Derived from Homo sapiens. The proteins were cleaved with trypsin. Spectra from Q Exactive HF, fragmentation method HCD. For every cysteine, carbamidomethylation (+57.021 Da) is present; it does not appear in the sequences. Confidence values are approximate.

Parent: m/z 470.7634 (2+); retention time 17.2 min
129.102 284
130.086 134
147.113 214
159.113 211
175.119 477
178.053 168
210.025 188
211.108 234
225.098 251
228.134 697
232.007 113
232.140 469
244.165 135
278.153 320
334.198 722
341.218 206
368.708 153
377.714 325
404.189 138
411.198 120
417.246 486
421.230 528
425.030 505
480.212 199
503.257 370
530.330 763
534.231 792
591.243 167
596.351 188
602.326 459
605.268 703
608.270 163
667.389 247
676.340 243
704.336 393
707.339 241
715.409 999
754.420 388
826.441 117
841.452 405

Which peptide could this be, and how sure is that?
VSSHILER - near certain

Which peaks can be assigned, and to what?
y_1	175.119
y_3	417.246
y_4	530.330
y_5	667.389
y_5 2+	334.198
y_6	754.420
y_6 2+	377.714
y_7	841.452
y_7 2+	421.230
b_4	411.198
y_6-H2O 2+	368.708
a_2	159.113

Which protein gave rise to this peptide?
NACHT, LRR and PYD domains-containing protein 13 (NLRP13, Q86W25), residues 691 to 698.